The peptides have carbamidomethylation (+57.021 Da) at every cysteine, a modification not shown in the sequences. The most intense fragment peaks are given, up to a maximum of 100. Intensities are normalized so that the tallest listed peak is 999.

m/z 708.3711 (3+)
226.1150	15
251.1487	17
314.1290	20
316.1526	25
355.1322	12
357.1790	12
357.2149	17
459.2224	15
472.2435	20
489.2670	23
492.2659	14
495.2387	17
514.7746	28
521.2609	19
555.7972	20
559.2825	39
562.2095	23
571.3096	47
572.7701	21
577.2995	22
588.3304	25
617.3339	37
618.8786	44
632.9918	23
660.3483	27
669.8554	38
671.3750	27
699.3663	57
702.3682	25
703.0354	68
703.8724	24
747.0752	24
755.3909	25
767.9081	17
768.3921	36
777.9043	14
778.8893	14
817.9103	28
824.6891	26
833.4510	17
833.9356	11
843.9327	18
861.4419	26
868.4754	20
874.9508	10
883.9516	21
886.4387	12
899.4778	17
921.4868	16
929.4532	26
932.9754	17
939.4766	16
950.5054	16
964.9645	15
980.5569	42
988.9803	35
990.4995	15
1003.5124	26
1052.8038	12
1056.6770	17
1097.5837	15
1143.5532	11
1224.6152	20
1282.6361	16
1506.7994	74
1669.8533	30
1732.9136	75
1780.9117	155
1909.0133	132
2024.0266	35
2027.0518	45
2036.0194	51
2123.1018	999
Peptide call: VDKDLQSLEDILHQVENK
Chance of being right: 0.99
PTMs: none
Elemental formula: C91H151N25O33
Theoretical neutral mass: 2122.0906 Da
Backbone bonds with an ion: 12 of 17
Protein: Fibrinogen gamma chain (FGG, P02679)
Measured neutral mass: 2122.091 Da
Stretches of unproven order: S7-L8, I11-H13, V15-N17
Explained peaks:
357.1790 → int DLQ
357.2149 → int KDL
472.2435 → y4-NH3
489.2670 → y4
514.7746 → b9^2+
571.3096 → b5
617.3339 → y5
660.3483 → y11-H2O^2+
671.3750 → a6
699.3663 → b6
702.3682 → parent-H2O^3+
703.8724 → y12-H2O^2+
767.9081 → y13-H2O^2+
768.3921 → b7-H2O
817.9103 → b14^2+
833.4510 → y14^2+
899.4778 → b8
980.5569 → y8
988.9803 → b17^2+
1003.5124 → y17-H2O^2+
1143.5532 → b10
1224.6152 → y10
1506.7994 → b13
1780.9117 → y15
1909.0133 → y16
2024.0266 → y17
2123.1018 → parent

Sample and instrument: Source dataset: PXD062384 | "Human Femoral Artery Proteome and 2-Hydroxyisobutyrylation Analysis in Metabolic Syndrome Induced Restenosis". Species sampled: Homo sapiens. The study examines how metabolic syndrome relates to restenosis after stenting in peripheral arterial disease, profiling the proteome and lysine 2-hydroxyisobutyrylation (Khib) in human femoral artery tissue. Whole-proteome and Khib-modified peptide analyses were performed on restenotic vessels from patients with and without metabolic syndrome. Digestion enzyme: trypsin. Recorded on timsTOF Pro. Processing: isotope clusters collapsed and converted to charge 1; other peaks left as measured.